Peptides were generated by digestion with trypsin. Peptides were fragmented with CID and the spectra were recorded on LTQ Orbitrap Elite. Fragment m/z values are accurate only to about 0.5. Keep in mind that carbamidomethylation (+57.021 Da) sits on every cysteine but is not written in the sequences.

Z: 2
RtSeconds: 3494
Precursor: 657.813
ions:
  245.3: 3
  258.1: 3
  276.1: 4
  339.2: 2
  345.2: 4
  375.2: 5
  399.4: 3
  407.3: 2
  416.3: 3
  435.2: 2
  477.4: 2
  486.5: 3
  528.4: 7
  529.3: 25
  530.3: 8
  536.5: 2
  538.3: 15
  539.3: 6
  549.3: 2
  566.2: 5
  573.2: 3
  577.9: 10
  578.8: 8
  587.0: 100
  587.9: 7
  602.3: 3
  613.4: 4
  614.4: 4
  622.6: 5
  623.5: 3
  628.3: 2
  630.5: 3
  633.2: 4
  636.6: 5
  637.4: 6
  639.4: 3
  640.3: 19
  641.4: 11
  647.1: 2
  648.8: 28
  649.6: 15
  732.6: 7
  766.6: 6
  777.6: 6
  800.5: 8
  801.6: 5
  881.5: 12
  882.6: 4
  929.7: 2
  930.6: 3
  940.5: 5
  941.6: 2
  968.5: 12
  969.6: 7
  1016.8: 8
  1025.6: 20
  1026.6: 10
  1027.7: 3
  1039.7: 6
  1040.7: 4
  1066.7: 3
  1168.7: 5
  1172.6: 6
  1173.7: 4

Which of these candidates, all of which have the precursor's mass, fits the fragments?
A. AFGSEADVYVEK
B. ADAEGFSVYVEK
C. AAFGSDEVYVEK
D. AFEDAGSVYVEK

Answer: C
Matched b and y ions per candidate: 9 for A, 11 for B, 16 for C and 9 for D.

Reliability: 99%
Matched peaks:
y2: 276.1
y3: 375.2
y4: 538.3
y5: 637.4
y6: 766.6
y7: 881.5
y8: 968.5
y9: 1025.6
y10: 1172.6
y10^2+: 587.0
b6: 549.3
b8: 777.6
b9: 940.5
b10: 1039.7
b11: 1168.7
y10-H2O^2+: 577.9
b5-H2O: 416.3
precursor-H2O^2+: 648.8
y4 isotope: 539.3
y7 isotope: 882.6
b9 isotope: 941.6
y8 isotope: 969.6
y9 isotope: 1026.6
b10 isotope: 1040.7
y10 isotope: 1173.7